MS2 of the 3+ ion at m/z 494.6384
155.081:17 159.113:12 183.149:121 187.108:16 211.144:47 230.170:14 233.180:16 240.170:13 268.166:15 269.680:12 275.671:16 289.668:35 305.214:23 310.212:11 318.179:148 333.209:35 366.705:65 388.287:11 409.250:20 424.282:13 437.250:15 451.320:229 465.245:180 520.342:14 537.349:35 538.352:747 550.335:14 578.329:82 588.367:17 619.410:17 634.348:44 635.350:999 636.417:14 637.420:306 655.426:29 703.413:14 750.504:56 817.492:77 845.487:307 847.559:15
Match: (+304.21)-C(+57.02)LGPLVSK(+304.21)
Estimated probability: 0.99
PTMs: a TMTpro tag on the N-terminus, carbamidomethylation on C1 and a TMTpro tag on K8; Calculated mass: 1480.8933 Da; Precursor mass error: +0.1 ppm; Intensity explained: 86%; Bonds covered: 7 of 7; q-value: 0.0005; Protein: Cullin-associated NEDD8-dissociated protein 1 (Cand1, Q6ZQ38); Residues: 71-78; Species: Mus musculus; Order taken from the database: none
Fragment annotation:
155.081:17[GP internal] 159.113:12[VS-CO internal] 183.149:121[PL-CO internal] 187.108:16[VS internal] 211.144:47[PL internal] 230.170:14[n/a] 233.180:16[n/a] 240.170:13[n/a] 268.166:15[LGP internal] 269.680:12[y_2^2] 275.671:16[n/a] 289.668:35[n/a] 305.214:23[tag ion] 310.212:11[y_3-H2O^2] 318.179:148[n/a] 333.209:35[n/a] 366.705:65[n/a] 388.287:11[n/a] 409.250:20[n/a] 424.282:13[y_5^2] 437.250:15[a_1] 451.320:229[y_1] 465.245:180[b_1] 520.342:14[y_2-H2O] 537.349:35[n/a] 538.352:747[y_2] 550.335:14[a_2] 578.329:82[b_2] 588.367:17[n/a] 619.410:17[y_3-H2O] 634.348:44[n/a] 635.350:999[b_3] 636.417:14[n/a] 637.420:306[y_3] 655.426:29[n/a] 703.413:14[n/a] 750.504:56[y_4] 817.492:77[a_5] 845.487:307[b_5] 847.559:15[y_5]

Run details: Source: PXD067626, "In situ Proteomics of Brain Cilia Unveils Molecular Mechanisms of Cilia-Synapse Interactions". Organism(s): Mus musculus. Recorded for this sample: extract: streptavidin-enriched biotinylated proteins; fraction: fraction 10. Digestion protease: trypsin. The technique used to fragment the peptides was HCD.